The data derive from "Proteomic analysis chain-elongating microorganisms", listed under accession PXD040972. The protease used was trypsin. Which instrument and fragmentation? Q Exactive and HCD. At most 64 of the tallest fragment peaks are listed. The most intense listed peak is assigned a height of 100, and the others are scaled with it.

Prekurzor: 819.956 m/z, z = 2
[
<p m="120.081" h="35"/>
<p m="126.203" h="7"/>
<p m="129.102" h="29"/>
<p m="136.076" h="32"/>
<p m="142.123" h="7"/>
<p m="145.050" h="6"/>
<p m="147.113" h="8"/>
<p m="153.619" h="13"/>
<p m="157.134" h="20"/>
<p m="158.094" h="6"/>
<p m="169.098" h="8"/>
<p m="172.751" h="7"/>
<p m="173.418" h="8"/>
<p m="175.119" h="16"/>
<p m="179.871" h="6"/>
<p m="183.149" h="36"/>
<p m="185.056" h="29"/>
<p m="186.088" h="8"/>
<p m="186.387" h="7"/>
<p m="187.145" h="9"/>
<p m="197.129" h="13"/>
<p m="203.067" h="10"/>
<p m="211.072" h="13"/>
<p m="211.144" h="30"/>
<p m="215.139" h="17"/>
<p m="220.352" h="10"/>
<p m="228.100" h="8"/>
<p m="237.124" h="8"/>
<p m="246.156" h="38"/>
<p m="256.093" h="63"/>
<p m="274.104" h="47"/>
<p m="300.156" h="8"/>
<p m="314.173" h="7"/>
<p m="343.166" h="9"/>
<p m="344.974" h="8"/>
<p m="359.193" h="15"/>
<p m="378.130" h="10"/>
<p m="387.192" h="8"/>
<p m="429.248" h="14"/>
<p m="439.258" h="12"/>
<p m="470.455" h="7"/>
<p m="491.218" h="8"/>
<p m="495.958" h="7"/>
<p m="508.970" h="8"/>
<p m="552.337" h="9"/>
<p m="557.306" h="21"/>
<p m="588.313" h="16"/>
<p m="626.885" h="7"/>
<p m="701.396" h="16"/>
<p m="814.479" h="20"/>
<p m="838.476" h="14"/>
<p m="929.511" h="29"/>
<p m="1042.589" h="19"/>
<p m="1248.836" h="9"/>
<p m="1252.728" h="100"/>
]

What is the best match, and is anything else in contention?
#1 N(deam)SAIPLIDLINIDAR - confident, 98%

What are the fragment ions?
1252.728 → y11+
256.093 → b3-H2O+
274.104 → b3+
246.156 → y2+
183.149 → int. IP-CO
211.144 → int. IP
185.056 → b2-H2O+
929.511 → y8+
814.479 → y7+
1042.589 → y9+
175.119 → y1+
588.313 → y5+
701.396 → y6+
359.193 → a4+
439.258 → int. PLID
203.067 → b2+
552.337 → int. PLIDL
300.156 → int. IDA
387.192 → b4+
158.094 → y1-NH3+